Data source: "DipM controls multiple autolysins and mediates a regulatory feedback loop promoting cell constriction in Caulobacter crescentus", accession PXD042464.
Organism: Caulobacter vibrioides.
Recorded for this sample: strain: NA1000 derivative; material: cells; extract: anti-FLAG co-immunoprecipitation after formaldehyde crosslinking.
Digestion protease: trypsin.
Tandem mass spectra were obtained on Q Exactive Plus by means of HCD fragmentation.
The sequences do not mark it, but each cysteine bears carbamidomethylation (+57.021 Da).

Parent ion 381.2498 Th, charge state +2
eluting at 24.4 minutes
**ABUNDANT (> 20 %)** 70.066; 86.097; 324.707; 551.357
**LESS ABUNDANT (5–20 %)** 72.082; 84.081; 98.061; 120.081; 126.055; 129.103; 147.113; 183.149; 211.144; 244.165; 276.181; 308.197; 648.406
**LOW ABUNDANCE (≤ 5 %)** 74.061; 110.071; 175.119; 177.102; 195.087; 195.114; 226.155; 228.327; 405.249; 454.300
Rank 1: IPPPLPK, very high, 99%
PTMs: none; Calculated monoisotopic mass: 760.4847 Da; Organism: Caulobacter vibrioides; Residues the ladder does not order: none
Fragment ions:
imm. P	70.066
imm. L/I	86.097
y5	551.357
y6++	324.707
a2	183.149
y2	244.165
y5++	276.181
b2	211.144
b3	308.197
imm. K-NH3	84.081
y1-H2O	129.103
y6	648.406
y1	147.113
b4	405.249
internal PP	195.114
y4	454.300
y2-H2O	226.155